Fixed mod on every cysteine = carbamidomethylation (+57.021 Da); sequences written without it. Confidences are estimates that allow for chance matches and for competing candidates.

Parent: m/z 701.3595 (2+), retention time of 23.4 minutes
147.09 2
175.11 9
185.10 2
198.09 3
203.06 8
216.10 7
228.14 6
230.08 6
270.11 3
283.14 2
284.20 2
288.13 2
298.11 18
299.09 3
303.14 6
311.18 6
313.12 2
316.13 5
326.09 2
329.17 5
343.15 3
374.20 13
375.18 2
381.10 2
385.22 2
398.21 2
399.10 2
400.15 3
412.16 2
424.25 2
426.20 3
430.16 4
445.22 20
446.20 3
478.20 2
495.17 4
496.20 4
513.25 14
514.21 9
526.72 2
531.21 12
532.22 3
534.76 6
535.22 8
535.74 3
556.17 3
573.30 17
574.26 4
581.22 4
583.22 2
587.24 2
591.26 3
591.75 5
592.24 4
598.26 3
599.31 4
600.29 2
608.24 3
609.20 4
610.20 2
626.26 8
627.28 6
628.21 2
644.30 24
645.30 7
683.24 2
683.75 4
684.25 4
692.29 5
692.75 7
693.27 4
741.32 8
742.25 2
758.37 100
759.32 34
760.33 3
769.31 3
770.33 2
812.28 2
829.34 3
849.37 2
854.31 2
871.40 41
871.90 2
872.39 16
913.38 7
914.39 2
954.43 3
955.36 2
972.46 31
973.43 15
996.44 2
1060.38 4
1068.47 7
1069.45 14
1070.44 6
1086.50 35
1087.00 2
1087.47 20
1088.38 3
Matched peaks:
y4: 531.21
y6 +NI: 758.37
y9 +EQA: 1086.50
b2 +DS: 203.06
b3 +I: 316.13
b4 +E: 445.22
b5 +Q: 573.30
b8 +ANI: 871.40
y4-H2O: 513.25
y9-NH3: 1069.45
b2-H2O: 185.10
b3-H2O: 298.11
b5-NH3: 556.17
b6-H2O: 626.26
b8-NH3: 854.31
y1 or a2: 175.11
b6 or y5: 644.30
b4 isotope: 446.20
y4 isotope: 532.22
b5 isotope: 574.26
y6 isotope: 759.32
y9-NH3 isotope: 1070.44
Call: DSIEQANIGWIR
Estimated confidence: favoured, 70%

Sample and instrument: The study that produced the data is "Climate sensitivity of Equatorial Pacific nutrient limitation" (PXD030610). Conditions of this sample: organism: marine plankton community; material: filtered near-surface seawater particles. Enzymatic digestion was performed using trypsin. Data were collected on Orbitrap Fusion. Expect fragment mass errors of up to 0.5 m/z.